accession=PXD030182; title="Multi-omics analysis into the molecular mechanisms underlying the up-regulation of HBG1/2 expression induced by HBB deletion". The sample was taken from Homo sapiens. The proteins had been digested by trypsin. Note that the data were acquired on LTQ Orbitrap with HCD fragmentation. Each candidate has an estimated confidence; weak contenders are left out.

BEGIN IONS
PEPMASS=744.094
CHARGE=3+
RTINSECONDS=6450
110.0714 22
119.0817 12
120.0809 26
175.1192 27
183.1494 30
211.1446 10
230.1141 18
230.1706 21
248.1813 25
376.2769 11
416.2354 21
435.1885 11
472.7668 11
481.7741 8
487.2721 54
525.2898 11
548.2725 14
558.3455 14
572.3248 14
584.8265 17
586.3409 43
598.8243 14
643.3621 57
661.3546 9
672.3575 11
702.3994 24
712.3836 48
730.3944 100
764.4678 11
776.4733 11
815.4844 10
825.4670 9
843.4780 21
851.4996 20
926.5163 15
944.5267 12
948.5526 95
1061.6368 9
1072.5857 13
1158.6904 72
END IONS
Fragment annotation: y1 (175.12) | y6 (764.47) | y7 (851.50) | y8 (948.55) | y9 (1061.64) | y10 (1158.69) | b2 (416.24) | b3 (487.27) | b4 (586.34) | b5 (643.36) | b6 (730.39) | b7 (843.48) | b8 (944.53) | b9 (1072.59) | b6-H2O (712.38) | b7-H2O (825.47) | b8-H2O (926.52) | a4 (558.35) | a6 (702.40) | a7 (815.48) | internal PL-CO (183.15) | internal PL (211.14) | internal TQ (230.11) | internal PSSY (435.19) | internal PSSYL (548.27) | internal PSSYLI (661.35) | cleaved tag (230.17)
Leading candidate: [TMT6plex]-GEAVGSITQPLPSSYLIIR [99%]
Calculated monoisotopic mass: 2229.2572 Da; Bonds covered: 13 of 18; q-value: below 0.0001; Protein's organism: Homo sapiens; Measured neutral mass: 2229.260 Da; Order taken from the database: G1-E2, S14-I18